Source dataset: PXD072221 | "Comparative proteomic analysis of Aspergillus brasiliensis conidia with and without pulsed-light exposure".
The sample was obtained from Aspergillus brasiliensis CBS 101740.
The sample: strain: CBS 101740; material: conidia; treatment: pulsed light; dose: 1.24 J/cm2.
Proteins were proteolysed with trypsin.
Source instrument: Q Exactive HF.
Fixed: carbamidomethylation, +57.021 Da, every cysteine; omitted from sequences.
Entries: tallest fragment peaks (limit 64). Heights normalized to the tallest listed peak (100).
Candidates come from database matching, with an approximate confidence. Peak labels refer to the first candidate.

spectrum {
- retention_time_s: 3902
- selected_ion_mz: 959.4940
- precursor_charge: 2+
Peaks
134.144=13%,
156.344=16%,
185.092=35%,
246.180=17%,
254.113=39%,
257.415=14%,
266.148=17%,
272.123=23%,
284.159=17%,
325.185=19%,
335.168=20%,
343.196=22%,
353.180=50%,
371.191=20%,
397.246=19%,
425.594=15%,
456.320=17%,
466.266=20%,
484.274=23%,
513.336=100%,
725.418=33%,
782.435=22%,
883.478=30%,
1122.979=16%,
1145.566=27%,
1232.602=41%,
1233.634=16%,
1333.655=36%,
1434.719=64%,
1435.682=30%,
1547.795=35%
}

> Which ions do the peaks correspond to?
b2 at 185.092, y2 at 246.180, b3-H2O at 254.113, int(PSV-H2O) at 266.148, b3 at 272.123, int(PSV) at 284.159, a4 at 343.196, b4-H2O at 353.180, b4 at 371.191, y4 at 456.320, b5-H2O at 466.266, b5 at 484.274, y5 at 513.336, y7 at 725.418, y8 at 782.435, y9 at 883.478, y11 at 1145.566, y12 at 1232.602, y13 at 1333.655, y14 at 1434.719, y15 at 1547.795

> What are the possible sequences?
SPSVLTTSFDTGPN[+0.9840]GPIVK
Chance of being right: 0.98

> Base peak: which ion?
It is y5 at m/z 513.336: the last 5 residues (GPIVK), charge 1+.